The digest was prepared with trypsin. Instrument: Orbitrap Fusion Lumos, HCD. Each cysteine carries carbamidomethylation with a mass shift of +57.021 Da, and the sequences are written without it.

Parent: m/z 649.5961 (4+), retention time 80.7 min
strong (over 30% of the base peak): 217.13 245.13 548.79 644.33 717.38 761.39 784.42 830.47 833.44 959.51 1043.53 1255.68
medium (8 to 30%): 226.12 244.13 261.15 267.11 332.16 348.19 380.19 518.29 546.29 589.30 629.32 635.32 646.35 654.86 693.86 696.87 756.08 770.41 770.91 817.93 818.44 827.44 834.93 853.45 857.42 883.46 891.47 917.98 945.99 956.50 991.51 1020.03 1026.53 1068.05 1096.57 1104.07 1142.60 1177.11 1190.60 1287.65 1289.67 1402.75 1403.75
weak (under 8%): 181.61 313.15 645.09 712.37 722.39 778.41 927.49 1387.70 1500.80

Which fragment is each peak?
- 261.15: y2 +NK
- 348.19: y3 +S
- 518.29: y5 +GL
- 646.35: y6 +Q
- 717.38: y7 +A
- 830.47: y8 +L
- 959.51: y9 +E
- 1096.57: y10 +H
- 548.79: y10^2
- 654.86: y12^2 +VL
- 712.37: y13^2 +D
- 833.44: y15^2 +EL
- 1026.53: y18^2 +TER
- 722.39: y19^3 +L
- 784.42: y21^3 +SV
- 245.13: b2 +PF
- 332.16: b3 +S
- 1287.65: b11
- 644.33: b11^2
- 693.86: b12^2 +V
- 546.29: b14^3 +LH
- 883.46: b15^2 +E
- 589.30: b15^3
- 1068.05: b19^2
- 244.13: y2-NH3
- 629.32: y6-NH3
- 635.32: b11-H2O^2
- 217.13: a2
- 645.09: p-H2O^4
- 267.11: internal HE
- 380.19: internal LHE

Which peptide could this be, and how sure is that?
PFSVLTERELDVLHELAQGLSNK
Confidence in the match: 0.99

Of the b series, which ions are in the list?
b2, b3, b11, b12, b14, b15 and b19.

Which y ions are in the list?
y2, y3, y5, y6, y7, y8, y9, y10, y12, y13, y15, y18, y19 and y21.

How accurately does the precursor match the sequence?
The error is -5.8 ppm relative to the theoretical m/z of 649.5999.